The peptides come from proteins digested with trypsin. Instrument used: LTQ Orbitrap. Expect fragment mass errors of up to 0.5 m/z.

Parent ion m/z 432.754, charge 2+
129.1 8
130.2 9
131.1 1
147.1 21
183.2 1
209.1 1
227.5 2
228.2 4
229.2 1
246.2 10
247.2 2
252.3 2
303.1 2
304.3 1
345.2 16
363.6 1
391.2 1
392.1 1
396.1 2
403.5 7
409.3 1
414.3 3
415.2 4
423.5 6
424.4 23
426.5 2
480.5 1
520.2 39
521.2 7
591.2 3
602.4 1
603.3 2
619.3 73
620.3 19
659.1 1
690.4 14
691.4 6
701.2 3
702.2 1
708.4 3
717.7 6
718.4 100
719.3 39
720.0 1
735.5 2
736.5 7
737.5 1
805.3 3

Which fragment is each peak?
147.1 y1
246.2 y2
345.2 y3
708.4 y6
520.2 b4
619.3 b5
718.4 b6
130.2 y1-17
228.2 y2-18
701.2 b6-17
591.2 a5
690.4 a6 or y6-18
424.4 precursor-17(2+)
521.2 b4 iso1
620.3 b5 iso1
702.2 b6-17 iso1
719.3 b6 iso1

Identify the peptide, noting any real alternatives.
RFSEVVK
Confidence in the match: 99%

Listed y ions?
y1, y2, y3 and y6.